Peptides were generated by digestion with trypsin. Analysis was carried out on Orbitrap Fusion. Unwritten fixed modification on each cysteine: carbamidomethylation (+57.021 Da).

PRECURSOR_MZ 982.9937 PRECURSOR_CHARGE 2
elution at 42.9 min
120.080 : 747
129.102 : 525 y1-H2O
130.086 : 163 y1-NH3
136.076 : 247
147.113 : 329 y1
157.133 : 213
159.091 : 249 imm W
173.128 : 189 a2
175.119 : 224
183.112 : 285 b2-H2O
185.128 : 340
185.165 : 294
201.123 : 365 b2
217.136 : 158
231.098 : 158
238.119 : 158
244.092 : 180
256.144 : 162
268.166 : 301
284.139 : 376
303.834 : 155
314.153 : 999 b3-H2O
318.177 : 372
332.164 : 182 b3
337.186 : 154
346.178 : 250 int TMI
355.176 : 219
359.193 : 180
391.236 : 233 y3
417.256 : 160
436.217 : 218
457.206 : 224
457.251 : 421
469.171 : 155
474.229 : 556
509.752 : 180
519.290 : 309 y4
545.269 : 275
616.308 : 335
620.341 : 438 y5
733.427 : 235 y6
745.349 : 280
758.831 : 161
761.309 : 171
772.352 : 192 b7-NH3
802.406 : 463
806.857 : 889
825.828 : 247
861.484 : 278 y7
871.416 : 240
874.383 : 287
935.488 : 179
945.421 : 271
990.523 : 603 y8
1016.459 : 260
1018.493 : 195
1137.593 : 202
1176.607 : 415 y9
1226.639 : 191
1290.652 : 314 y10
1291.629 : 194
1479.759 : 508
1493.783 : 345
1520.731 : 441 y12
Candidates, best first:
1) VTMITENWEQLTQMLK - 99%
Calculated monoisotopic mass: 1963.9747 Da | Mass error: -1.0 ppm | Share of listed intensity explained: 36% | Cleavages seen: 12 of 15 | Observed mass: 1963.973 Da | Order not fixed by the main ion series: V1-T2, T5-E6, M14-L15